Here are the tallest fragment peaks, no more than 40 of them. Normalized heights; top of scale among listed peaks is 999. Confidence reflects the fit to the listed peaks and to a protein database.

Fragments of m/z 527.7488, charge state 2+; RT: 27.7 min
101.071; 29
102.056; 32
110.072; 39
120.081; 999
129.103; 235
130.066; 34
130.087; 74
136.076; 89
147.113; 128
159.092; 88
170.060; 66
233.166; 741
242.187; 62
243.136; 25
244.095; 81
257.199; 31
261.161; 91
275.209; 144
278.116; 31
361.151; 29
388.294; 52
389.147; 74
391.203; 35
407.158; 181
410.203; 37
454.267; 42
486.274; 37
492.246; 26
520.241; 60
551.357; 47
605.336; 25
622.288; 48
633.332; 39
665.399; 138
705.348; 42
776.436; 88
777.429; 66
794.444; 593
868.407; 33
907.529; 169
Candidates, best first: {"WYDDSQIK": 0.90}
PTMs: none; Formula: C48H67N11O16; Explained intensity: 16%; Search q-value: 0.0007; Neutral mass: 1053.483 Da; Residues whose order the peaks leave open: D3-I7
Annotated peaks:
immonium Q 101.071
y1-H2O 129.103
y1-NH3 130.087
immonium Y 136.076
y1 147.113
immonium W 159.092
y2-H2O 242.187
y6 705.348
y7 868.407

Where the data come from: Organism: Saccharomyces cerevisiae. Experimental condition: material: mitochondria; genotype: fmp40 deletion; method: Orbitrap Exploris 480, DDA positive mode. The protein sample was treated with trypsin for digestion. Fragmentation technique: HCD.